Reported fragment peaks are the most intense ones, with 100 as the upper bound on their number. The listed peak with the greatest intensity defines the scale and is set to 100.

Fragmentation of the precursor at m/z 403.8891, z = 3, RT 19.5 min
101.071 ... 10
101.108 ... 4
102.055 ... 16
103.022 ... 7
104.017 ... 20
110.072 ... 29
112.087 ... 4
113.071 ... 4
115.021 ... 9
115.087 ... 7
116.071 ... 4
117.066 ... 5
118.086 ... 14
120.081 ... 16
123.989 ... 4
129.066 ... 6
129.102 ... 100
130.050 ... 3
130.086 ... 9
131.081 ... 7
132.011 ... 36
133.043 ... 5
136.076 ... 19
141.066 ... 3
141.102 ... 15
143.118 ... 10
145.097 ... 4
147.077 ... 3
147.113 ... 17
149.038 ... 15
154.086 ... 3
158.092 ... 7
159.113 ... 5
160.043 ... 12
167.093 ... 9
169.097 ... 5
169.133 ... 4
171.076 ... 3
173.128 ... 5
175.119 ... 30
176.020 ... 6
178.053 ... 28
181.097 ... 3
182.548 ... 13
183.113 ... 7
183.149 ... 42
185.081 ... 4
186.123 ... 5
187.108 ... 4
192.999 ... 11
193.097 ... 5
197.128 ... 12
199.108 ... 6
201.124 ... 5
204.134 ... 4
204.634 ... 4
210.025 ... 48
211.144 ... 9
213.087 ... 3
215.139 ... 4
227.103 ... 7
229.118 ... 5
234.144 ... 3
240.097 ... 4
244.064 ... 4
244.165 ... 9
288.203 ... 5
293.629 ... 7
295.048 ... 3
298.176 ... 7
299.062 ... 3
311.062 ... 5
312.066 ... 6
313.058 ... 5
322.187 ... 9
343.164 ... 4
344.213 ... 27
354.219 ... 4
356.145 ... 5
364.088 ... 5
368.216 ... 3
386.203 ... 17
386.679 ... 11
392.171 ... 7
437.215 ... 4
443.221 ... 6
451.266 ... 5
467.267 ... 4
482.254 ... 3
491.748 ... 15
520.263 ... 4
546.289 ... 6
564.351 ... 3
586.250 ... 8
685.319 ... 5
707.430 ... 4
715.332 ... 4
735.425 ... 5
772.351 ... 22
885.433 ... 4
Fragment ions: 101.108 is a1+ | 110.072 is H immonium | 112.087 is R-NH3 immonium | 133.043 is C(cam) immonium | 158.092 is y1-NH3+ | 175.119 is y1+ | 211.144 is b2-NH3+ | 293.629 is y4++ | 343.164 is y5++ | 386.679 is y6++ | 392.171 is y3+ | 443.221 is y7++ | 491.748 is y8++ | 586.250 is y4+ | 685.319 is y5+ | 772.351 is y6+ | 885.433 is y7+
Leading candidate: KVPISVH(+57.02)C(+57.02)GR [good, 90%]
Mods: carbamidomethylation on H7 and carbamidomethylation on C8
Chemical formula: C51H88N18O14S
Calculated monoisotopic mass: 1208.6448 Da
Precursor mass error: +0.5 ppm
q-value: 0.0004
Neutral mass: 1208.645 Da
Order taken from the database: K1-V2, C8-G9

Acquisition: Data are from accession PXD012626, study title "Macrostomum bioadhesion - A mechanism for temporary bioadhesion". Organism: Macrostomum lignano. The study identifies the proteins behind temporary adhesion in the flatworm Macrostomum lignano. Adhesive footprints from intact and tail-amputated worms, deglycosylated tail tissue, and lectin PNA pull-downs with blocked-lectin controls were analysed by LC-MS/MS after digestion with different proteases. Recorded for this sample: strain: DV1; material: adhesive footprints. Proteolytic enzyme: trypsin. For these measurements the instrument was Q Exactive and fragmentation was done by HCD.